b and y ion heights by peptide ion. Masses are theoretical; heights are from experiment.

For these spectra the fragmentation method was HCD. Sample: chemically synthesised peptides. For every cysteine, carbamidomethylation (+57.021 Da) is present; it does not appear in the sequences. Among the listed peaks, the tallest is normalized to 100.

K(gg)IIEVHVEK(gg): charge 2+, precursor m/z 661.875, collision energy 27
261.1557 23 (y1)
356.2292 25 (b2)
390.1983 15 (y2)
469.3133 15 (b3)
489.2667 10 (y3)
531.8007 5 (b8(2+))
626.3256 22 (y4)
697.4243 7 (b5)
725.3940 14 (y5)
834.4832 9 (b6)
854.4366 30 (y6)
933.5516 20 (b7)
967.5207 100 (y7)
1062.5942 21 (b8)
1080.6047 18 (y8)

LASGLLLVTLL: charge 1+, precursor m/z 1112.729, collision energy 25
329.1819 6 (b4)
442.2660 29 (b5)
555.3501 91 (b6)
558.3861 6 (y5)
668.4341 97 (b7)
671.4702 4 (y6)
767.5026 100 (b8)
868.5502 58 (b9)
981.6343 35 (b10)

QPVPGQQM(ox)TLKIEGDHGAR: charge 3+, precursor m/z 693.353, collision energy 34
175.1190 26 (y1)
226.1186 7 (b2)
246.1561 3 (y2)
303.1775 10 (y3)
306.6461 3 (y6(2+))
325.1870 10 (b3)
427.7094 7 (y8(2+))
440.2365 100 (y4)
491.7569 18 (y9(2+))
548.2989 5 (y10(2+))
555.2634 5 (y5)
598.8228 7 (y11(2+))
607.3198 3 (b6)
612.2849 38 (y6)
672.3405 3 (y12(2+))
741.3275 57 (y7)
800.3990 5 (y14(2+))
828.9097 8 (y15(2+))
854.4115 75 (y8)
877.4362 21 (y16(2+))
982.5065 46 (y9)
1095.5906 8 (y10)
1196.6382 10 (y11)

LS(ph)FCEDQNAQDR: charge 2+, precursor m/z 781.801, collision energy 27
175.1190 33 (y1)
281.0897 9 (b2)
290.1459 33 (y2)
418.2045 38 (y3)
489.2416 40 (y4)
568.2253 31 (y9(2+))
603.2845 52 (y5)
641.7595 13 (y10(2+))
731.3431 57 (y6)
846.3701 86 (y7)
975.4126 100 (y8)
1135.4432 67 (y9)
1282.5117 20 (y10)

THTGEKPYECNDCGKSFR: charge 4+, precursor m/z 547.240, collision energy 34
175.1190 13 (y1)
239.1139 100 (b2)
297.6715 4 (y5(2+))
322.1874 14 (y2)
340.1616 12 (b3)
377.6869 49 (y6(2+))
397.1830 4 (b4)
409.2194 54 (y3)
435.2003 7 (y7(2+))
457.7220 2 (b8(2+))
492.2218 6 (y8(2+))
511.5468 27 (y12(3+))
526.2256 11 (b5)
537.3143 14 (y4)
554.2451 10 (y13(3+))
572.2371 24 (y9(2+))
594.3358 35 (y5)
616.2664 13 (y15(3+))
636.7584 24 (y10(2+))
649.9490 44 (y16(3+))
654.3206 4 (b6)
695.6353 3 (y17(3+))
718.2901 33 (y11(2+))
754.3665 26 (y6)
766.8165 82 (y12(2+))
830.8640 5 (y13(2+))
869.3934 9 (y7)
983.4363 8 (y8)
1143.4670 8 (y9)
1272.5095 6 (y10)

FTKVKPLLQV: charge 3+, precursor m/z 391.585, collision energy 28
118.0863 100 (y1)
246.1448 4 (y2)
249.1234 60 (b2)
302.6945 4 (b5(2+))
351.2209 3 (b6(2+))
377.2183 17 (b3)
407.7629 69 (b7(2+))
464.3049 71 (b8(2+))
476.2867 45 (b4)
528.3342 11 (b9(2+))
604.3817 12 (b5)
701.4344 3 (b6)
814.5186 14 (b7)
927.6026 8 (b8)

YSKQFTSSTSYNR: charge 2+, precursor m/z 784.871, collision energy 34
175.1190 12 (y1)
251.1026 8 (b2)
289.1619 5 (y2)
379.1976 14 (b3)
452.2252 6 (y3)
507.2562 37 (b4)
539.2573 11 (y4)
640.3049 12 (y5)
654.3246 6 (b5)
659.8229 21 (y11(2+))
703.3389 9 (y12(2+))
727.3369 19 (y6)
755.3723 2 (b6)
814.3690 44 (y7)
915.4166 73 (y8)
1062.4851 100 (y9)
1190.5437 64 (y10)
1318.6385 5 (y11)
1405.6707 2 (y12)

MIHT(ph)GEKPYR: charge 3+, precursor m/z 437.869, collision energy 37
175.1190 64 (y1)
218.1212 15 (y3(2+))
245.1318 8 (b2)
338.1823 18 (y2)
375.2007 5 (y6(2+))
435.2350 100 (y3)
563.3300 25 (y4)
692.3726 8 (y5)
749.3940 38 (y6)

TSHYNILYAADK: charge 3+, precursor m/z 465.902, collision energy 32
147.1128 19 (y1)
245.1082 3 (b4(2+))
262.1397 35 (y2)
284.1423 3 (y5(2+))
302.1297 5 (b5(2+))
326.1459 15 (b3)
333.1768 40 (y3)
358.6718 2 (b6(2+))
404.2140 50 (y4)
489.2092 13 (b4)
567.2773 100 (y5)
603.2521 63 (b5)
680.3614 18 (y6)
716.3362 57 (b6)
829.4203 4 (b7)

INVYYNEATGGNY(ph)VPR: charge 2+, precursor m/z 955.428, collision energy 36
175.1190 14 (y1)
228.1343 100 (b2)
272.1717 33 (y2)
327.2027 37 (b3)
371.2401 6 (y3)
490.2660 2 (b4)
614.2698 5 (y4)
728.3127 5 (y5)
785.3342 14 (y6)
842.3557 37 (y7)
943.4033 33 (y8)
1014.4404 30 (y9)
1143.4830 8 (y10)
1257.5260 19 (y11)
1420.5892 18 (y12)
1583.6526 5 (y13)

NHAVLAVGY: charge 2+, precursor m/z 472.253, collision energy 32
182.0812 100 (y1)
239.1026 81 (y2)
252.1091 36 (b2)
303.6715 1 (b6(2+))
323.1462 58 (b3)
338.1711 4 (y3)
422.2146 52 (b4)
535.2987 48 (b5)
606.3358 85 (b6)
705.4042 10 (b7)
762.4257 5 (b8)

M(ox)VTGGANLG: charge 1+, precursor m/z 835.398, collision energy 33
247.1111 100 (b2)
303.1663 26 (y3)
348.1588 52 (b3)
462.2017 36 (b5)
533.2388 44 (b6)
589.2940 25 (y7)
647.2817 41 (b7)
760.3658 33 (b8)

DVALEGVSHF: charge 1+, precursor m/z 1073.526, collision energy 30
215.1026 14 (b2)
286.1397 54 (b3)
303.1452 95 (y2)
390.1772 100 (y3)
399.2238 20 (b4)
489.2456 12 (y4)
528.2664 24 (b5)
546.2671 57 (y5)
585.2878 34 (b6)
675.3097 26 (y6)
684.3563 15 (b7)
771.3883 14 (b8)
788.3937 15 (y7)
859.4308 16 (y8)
908.4472 16 (b9)
958.4993 8 (y9)

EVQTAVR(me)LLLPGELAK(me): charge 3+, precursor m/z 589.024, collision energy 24
229.1183 12 (b2)
314.6869 47 (y6(2+))
345.2496 2 (y3)
357.1768 4 (b3)
371.2289 7 (y7(2+))
399.7271 3 (b7(2+))
456.2691 7 (b8(2+))
458.2245 2 (b4)
512.8111 8 (b9(2+))
531.3137 4 (y5)
569.3713 15 (y10(2+))
618.9055 28 (y11(2+))
628.3665 100 (y6)
654.4241 34 (y12(2+))
704.9479 79 (y13(2+))
741.4505 29 (y7)
768.9772 95 (y14(2+))
854.5346 4 (y8)
911.5309 3 (b8)
967.6187 2 (y9)
1024.6150 3 (b9)
1137.6990 4 (b10)